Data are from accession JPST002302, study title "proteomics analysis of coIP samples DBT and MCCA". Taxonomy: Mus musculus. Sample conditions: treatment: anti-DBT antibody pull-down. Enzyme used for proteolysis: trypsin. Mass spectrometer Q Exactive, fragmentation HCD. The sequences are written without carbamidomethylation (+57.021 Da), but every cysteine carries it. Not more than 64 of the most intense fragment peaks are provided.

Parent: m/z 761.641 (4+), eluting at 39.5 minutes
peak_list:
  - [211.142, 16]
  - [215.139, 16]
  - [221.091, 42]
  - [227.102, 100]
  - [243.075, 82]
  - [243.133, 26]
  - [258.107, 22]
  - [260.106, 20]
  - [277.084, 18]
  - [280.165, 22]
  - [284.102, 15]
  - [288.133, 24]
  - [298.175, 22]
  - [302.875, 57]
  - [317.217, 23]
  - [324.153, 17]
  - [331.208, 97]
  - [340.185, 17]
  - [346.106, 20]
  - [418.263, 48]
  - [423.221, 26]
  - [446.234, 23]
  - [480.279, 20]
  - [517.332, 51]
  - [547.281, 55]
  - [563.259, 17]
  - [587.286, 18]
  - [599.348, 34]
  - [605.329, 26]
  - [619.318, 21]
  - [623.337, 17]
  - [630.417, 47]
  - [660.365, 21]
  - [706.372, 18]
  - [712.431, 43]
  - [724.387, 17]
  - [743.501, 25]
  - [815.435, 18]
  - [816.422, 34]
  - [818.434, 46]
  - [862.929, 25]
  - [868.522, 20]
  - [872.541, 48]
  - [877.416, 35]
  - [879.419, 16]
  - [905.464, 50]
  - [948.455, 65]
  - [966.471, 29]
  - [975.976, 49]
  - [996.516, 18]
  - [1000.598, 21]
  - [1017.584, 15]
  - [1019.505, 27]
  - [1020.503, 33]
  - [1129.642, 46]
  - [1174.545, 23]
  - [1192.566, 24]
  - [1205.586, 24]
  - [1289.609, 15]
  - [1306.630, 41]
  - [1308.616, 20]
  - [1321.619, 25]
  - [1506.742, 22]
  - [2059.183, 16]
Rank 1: Q(+0.98)FAPIHAEAPEFIEM(+15.99)SVEQEILVTGIK - 0.75; alternatively QFAPIHAEAPEFIEM(+15.99)SVEQEILVTGIK via the M+1 peak - 0.10
Source protein: ATP synthase F(1) complex catalytic subunit beta, mitochondrial (Atp5f1b, P56480)
Position in protein: 162-188
Organism: Mus musculus
Neutral mass: 3042.535 Da
Peak identities (first sequence): y3 (317.22), y4 (418.26), y5 (517.33), int(PIHAEA) (619.32), y6 (630.42), y7 (743.50), y8 (872.54), b8-18 (877.42), b9-18 (948.46), b9 (966.47), y9 (1000.60), y10 (1129.64), b11-18 (1174.55), b11 (1192.57), b12-18 (1321.62)